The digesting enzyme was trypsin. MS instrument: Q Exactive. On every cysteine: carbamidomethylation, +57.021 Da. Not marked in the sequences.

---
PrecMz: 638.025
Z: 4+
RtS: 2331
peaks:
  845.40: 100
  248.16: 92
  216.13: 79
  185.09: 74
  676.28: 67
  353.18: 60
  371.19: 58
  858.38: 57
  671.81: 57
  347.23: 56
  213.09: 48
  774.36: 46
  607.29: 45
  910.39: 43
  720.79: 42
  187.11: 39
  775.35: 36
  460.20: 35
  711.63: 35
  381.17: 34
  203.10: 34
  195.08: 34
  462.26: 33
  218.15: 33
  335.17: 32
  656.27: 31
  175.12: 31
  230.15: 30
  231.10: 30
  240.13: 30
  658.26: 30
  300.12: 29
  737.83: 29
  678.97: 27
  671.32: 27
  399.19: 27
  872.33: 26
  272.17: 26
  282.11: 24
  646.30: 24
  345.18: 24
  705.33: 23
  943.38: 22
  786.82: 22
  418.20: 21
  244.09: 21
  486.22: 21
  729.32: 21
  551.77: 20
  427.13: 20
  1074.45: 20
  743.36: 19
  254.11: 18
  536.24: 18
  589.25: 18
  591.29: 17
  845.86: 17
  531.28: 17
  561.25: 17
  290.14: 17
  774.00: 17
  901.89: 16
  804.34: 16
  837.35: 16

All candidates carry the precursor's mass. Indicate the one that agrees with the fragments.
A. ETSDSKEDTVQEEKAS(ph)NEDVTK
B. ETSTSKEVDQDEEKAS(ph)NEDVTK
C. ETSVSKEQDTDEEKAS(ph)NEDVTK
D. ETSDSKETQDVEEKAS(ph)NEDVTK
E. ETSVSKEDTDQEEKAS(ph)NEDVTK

It's E: ETSVSKEDTDQEEKAS(ph)NEDVTK.

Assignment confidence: 99%
Assigned peaks:
  248.16 y2
  347.23 y3
  462.26 y4
  591.29 y5
  705.33 y6
  353.18 y6(2+)
  872.33 y7
  943.38 y8
  536.24 y9(2+)
  729.32 y12(2+)
  786.82 y13(2+)
  837.35 y14(2+)
  711.63 y18(3+)
  231.10 b2
  230.15 y2-H2O
  774.36 y7-H3PO4
  845.40 y8-H3PO4
  551.77 y10-H3PO4(2+)
  656.27 y11-H2O(2+)
  720.79 y12-NH3(2+)
  737.83 y13-H3PO4(2+)
  845.86 y15-H3PO4(2+)
  910.39 y16-H3PO4(2+)
  213.09 b2-H2O
  300.12 b3-H2O
  399.19 b4-H2O
  486.22 b5-H2O
  743.36 b7-H2O
  858.38 b8-H2O
  1074.45 b10-H2O
  203.10 a2
  187.11 int(SV)
  216.13 int(SK)
  244.09 int(DQ)
  345.18 int(SKE)
  460.20 int(SKED)